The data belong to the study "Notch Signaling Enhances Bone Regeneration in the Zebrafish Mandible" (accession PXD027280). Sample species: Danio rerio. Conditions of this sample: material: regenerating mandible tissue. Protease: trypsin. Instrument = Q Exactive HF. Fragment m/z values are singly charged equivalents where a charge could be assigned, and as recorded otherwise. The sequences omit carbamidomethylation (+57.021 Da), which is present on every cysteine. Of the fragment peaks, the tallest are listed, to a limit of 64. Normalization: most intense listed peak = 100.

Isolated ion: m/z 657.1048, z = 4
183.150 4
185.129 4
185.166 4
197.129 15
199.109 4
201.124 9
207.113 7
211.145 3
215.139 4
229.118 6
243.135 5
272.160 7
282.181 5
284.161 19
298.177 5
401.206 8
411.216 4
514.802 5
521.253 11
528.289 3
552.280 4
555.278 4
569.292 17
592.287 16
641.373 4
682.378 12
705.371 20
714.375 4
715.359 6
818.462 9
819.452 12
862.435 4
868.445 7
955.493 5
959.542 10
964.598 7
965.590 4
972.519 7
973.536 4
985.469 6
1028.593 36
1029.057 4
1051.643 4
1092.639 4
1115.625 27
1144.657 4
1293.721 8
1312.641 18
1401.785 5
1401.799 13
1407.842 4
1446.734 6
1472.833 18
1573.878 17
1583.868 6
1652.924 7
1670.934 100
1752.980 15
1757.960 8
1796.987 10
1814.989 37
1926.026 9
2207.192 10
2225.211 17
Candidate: MGPVGM[+15.9949]VGPPGLIGPKGVPGNPGEPGLK - very low, 25%; M[+15.9949]GPVGMVGPPGLIGPKGVPGNPGEPGLK - very low, 10%; anything else - medium, 65%
Same sequence; the site is what is uncertain.
Precursor neutral mass: 2624.390 Da
What each peak is under the best match:
272.160,y5^2
868.445,y9
1757.960,b19
1796.987,b20-H2O
1814.989,b20